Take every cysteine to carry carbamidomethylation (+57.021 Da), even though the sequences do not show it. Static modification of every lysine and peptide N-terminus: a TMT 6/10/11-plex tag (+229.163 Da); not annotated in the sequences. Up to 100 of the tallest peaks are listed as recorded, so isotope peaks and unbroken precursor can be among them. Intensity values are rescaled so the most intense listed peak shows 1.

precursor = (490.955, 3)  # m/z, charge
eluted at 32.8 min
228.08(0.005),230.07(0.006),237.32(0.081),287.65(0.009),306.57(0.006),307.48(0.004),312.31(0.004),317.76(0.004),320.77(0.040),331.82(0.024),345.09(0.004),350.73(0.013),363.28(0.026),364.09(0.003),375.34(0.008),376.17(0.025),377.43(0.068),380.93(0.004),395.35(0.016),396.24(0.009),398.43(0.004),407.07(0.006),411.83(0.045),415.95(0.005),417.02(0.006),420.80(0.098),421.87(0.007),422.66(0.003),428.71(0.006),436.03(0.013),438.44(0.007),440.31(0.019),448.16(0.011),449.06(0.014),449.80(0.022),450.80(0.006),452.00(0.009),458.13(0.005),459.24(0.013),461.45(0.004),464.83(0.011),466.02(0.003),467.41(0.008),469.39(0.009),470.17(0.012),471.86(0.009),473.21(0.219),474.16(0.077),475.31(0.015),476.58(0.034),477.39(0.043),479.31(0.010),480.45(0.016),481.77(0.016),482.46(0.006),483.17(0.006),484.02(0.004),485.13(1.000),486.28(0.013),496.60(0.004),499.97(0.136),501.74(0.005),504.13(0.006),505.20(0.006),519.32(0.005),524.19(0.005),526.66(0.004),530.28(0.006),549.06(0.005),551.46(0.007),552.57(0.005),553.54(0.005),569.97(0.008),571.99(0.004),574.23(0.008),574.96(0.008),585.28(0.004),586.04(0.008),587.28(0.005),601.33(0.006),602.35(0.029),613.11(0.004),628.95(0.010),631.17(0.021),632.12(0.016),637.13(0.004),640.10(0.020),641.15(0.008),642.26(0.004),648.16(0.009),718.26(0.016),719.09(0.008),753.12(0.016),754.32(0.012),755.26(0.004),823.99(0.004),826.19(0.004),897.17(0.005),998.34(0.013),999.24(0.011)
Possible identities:
* HLCISGTPK, almost certain, 99%
Modified residues: only the fixed ones; Molecular formula: C59[13C]8H113N15[15N]2O17S; Theoretical neutral mass: 1469.8430 Da; From protein: Dual E2 ubiquitin-conjugating enzyme/E3 ubiquitin-protein ligase BIRC6 (Birc6, O88738); Protein positions: 2079-2087; Species: Mus musculus; Observed mass: 1469.843 Da; Order not shown by the fragments: H1-C3, G6-T7
Ion assignments: 237.32 = y2²⁺, 320.77 = b3²⁺, 376.17 = y1, 377.43 = b4²⁺, 411.83 = b5-H2O²⁺, 420.80 = b5²⁺, 473.21 = y2, 474.16 = y2 iso1, 485.13 = p-H2O³⁺, 499.97 = b7²⁺, 631.17 = y4

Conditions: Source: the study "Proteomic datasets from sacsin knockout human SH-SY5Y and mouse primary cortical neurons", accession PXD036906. The sample was taken from Mus musculus. enzyme=trypsin. The data were collected using CID fragmentation. Fragment tolerance: 0.5 m/z.